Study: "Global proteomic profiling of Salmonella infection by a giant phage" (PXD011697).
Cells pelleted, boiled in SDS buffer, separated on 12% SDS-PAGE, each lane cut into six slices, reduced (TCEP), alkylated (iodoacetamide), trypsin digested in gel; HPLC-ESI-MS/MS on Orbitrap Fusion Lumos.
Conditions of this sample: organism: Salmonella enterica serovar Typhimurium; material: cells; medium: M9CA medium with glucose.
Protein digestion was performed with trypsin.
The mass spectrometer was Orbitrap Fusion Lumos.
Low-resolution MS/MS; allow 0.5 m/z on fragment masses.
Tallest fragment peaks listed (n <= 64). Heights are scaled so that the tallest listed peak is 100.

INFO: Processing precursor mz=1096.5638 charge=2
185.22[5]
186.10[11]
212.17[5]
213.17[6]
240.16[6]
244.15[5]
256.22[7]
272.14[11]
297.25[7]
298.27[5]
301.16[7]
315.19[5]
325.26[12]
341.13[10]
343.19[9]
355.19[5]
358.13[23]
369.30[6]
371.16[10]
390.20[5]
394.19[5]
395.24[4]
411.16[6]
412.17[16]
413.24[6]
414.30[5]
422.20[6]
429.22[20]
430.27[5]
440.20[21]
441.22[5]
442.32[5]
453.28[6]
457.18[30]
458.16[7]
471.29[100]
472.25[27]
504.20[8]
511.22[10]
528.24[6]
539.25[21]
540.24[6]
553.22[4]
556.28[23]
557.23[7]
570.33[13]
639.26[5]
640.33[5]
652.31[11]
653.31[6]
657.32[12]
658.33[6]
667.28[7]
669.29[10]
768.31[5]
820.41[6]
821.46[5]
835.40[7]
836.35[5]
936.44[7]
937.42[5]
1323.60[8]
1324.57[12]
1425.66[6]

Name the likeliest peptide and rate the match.
1) NADGVVIVTPEYNYSVPGGLK [0.99]

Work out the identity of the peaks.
{"471.29": "y5+", "457.18": "b5+", "472.25": "y5+ isotope", "358.13": "b4+", "556.28": "b6+", "440.20": "b5-NH3+", "539.25": "b6-NH3+", "429.22": "a5+", "570.33": "y6+", "657.32": "y7+", "186.10": "b2+", "652.31": "b7-NH3+", "669.29": "b7+", "341.13": "b4-NH3+", "1323.60": "y12+", "301.16": "b3+", "557.23": "b6+ isotope", "458.16": "b5+ isotope", "820.41": "y8+", "528.24": "a6+", "653.31": "b7-NH3+ isotope", "658.33": "y7+ isotope", "453.28": "y5-H2O+", "540.24": "b6-NH3+ isotope", "441.22": "b5-NH3+ isotope", "640.33": "y7-NH3+", "768.31": "b8+", "553.22": "y6-NH3+"}

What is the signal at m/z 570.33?
Peak at m/z 570.33, assigned y6+: the last 6 residues (VPGGLK), charge 1+.